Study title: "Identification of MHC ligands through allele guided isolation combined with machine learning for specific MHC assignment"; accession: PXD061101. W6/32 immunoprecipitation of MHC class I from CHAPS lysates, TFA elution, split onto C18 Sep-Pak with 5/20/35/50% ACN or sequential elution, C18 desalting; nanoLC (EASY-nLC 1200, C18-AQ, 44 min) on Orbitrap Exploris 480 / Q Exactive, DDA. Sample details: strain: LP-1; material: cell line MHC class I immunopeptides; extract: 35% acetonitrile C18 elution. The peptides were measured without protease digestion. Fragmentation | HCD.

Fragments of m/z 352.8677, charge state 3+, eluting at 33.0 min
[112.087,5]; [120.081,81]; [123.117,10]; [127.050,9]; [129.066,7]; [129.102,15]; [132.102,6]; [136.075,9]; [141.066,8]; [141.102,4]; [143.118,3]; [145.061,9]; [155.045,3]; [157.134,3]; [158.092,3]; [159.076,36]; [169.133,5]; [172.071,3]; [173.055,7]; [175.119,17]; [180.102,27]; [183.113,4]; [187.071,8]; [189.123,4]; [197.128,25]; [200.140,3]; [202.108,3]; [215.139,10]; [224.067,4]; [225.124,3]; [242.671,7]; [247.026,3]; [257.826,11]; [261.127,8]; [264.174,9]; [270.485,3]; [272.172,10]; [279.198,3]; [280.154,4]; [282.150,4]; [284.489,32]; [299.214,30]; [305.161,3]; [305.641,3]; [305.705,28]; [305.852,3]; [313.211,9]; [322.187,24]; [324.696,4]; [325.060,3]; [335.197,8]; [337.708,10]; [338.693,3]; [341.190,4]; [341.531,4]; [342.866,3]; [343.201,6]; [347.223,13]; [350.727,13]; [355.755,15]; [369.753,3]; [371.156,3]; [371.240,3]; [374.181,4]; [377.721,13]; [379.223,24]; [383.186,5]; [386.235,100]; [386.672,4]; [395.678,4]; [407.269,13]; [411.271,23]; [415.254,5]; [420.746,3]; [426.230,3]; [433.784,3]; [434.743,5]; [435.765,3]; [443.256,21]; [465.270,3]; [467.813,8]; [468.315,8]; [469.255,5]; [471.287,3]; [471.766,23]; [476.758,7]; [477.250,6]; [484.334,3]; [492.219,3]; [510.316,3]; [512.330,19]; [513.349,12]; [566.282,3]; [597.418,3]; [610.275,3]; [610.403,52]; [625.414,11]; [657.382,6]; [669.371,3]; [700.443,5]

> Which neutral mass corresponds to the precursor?
1055.581 Da, from (m/z − 1.00728) × 3.

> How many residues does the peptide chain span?
Length: 9 residues.

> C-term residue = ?
Arginine, written R.

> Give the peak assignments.
immonium R-NH3 at 112.087, y(1)-NH3 at 158.092, a(2) at 159.076, y(1) at 175.119, b(2) at 187.071, y(3)-NH3++ at 200.140, y(5)++ at 305.705, y(6)-CH4SO++ at 347.223, y(6)++ at 379.223, y(7)++ at 435.765, y(8)++ at 471.287, y(4) at 513.349, y(5) at 610.403

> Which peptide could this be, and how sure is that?
1) DALM(+15.99)PPKLR, very strong